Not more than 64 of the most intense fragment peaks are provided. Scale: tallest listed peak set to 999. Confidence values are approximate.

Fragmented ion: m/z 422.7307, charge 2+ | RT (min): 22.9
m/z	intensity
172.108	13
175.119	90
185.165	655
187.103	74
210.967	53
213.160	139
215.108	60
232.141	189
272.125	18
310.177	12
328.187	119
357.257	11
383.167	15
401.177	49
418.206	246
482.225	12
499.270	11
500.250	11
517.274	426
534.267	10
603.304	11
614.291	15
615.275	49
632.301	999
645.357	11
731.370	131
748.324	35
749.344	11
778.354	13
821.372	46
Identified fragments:
175.12: y1
185.17: a2
213.16: b2
232.14: y2
272.13: internal-DVG
310.18: b3-H2O
328.19: b3
401.18: y4-NH3
418.21: y4
500.25: y5-NH3
517.27: y5
614.29: y6-H2O
615.28: y6-NH3
632.30: y6
731.37: y7
Candidate: LVDVGEGR (0.99)
Mods: none; Monoisotopic mass: 843.4450 Da; Backbone bonds with an ion: 6 of 7; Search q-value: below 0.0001; Protein match: Kinesin (BruAb1_1029, Q57DA5); Taxon: Brucella abortus; Precursor neutral mass: 843.447 Da

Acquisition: Species: Brucella abortus. The sample: strain: 104-M; material: cells. Digestion of the proteins employed trypsin. Instrument | Q Exactive.